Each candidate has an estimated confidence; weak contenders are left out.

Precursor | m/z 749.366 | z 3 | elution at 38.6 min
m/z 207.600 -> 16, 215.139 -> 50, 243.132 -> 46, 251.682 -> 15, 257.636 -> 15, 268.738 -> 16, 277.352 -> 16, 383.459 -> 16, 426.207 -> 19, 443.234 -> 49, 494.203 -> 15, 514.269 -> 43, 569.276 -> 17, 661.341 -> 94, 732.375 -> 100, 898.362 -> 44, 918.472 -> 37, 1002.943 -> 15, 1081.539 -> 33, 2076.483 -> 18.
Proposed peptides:
1. LESPDGHKDSVYSVAFAPNGR (strong)
Explained intensity: 72%; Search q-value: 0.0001; Protein: Transcriptional repressor Tup1 N-terminal domain-containing protein (ASPBRDRAFT_77492, A0A1L9UC97); Residues: 453-473; Taxon: Aspergillus brasiliensis; Stretches of unproven order: L1-E2, S3-V11, S13-V14, P18-R21
Fragment annotation: 215.139 = a2, 243.132 = b2, 257.636 = y5^2+, 426.207 = y4-17, 443.234 = y4, 514.269 = y5, 661.341 = y6, 732.375 = y7, 918.472 = y9, 1081.539 = y10

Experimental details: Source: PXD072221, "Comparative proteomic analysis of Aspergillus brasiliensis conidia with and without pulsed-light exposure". Biological source: Aspergillus brasiliensis CBS 101740. Recorded for this sample: strain: CBS 101740; material: conidia; treatment: untreated control; dose: 0 J/cm2. Cleavage enzyme: trypsin. Spectra from Q Exactive HF.